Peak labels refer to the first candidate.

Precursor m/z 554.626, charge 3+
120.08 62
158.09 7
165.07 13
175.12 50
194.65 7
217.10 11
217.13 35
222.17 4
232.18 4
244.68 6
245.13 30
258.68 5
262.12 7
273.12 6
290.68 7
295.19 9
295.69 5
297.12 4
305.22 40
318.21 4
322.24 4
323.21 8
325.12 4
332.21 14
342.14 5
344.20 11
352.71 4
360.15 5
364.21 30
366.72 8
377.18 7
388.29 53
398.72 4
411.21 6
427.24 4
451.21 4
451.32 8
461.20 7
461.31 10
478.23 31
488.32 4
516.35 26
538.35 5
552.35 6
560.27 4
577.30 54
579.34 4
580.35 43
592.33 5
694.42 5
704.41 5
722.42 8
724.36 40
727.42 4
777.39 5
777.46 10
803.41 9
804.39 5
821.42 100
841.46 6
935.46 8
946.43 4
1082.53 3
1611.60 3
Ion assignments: 175.12 is y1, 377.18 is y3, 478.23 is y4, 577.30 is y5, 724.36 is y6, 821.42 is y7, 411.21 is y7++, 935.46 is y8, 1082.53 is y9, 580.35 is b2, 290.68 is b2++, 727.42 is b3, 364.21 is b3++, 841.46 is b4, 158.09 is y1-NH3, 273.12 is y2-NH3, 360.15 is y3-NH3, 461.20 is y4-NH3, 560.27 is y5-NH3, 803.41 is y7-H2O, 804.39 is y7-NH3, 516.35 is b2-CH4SO, 777.46 is b4-CH4SO, 552.35 is a2, 217.13 is internal-PF-CO, 245.13 is internal-PF, 262.12 is internal-FN, 344.20 is internal-PFV, 694.42 is internal-K(tmtpro)FN, 120.08 is immonium F, 305.22 is intact tag
First choice: M(ox)K(tmtpro)FNPFVTSDR, probability 99%
Modifications: oxidation on M1 and a TMTpro tag on K2
From protein: Large ribosomal subunit protein uL24 (Rpl26, P61255)
Position in protein: 1-11
Measured neutral mass: 1660.856 Da
Residues whose order the peaks leave open: M1-K2, S9-D10

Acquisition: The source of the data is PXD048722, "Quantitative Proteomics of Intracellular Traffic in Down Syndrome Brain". In terms of species, the sample is from Mus musculus. Sample details: strain: Ts65Dn x B6C3F1 offspring; material: cerebral cortex synaptic fraction; extract: Triton-insoluble synaptic fraction. The protease used was trypsin. Acquisition was done on Orbitrap Fusion.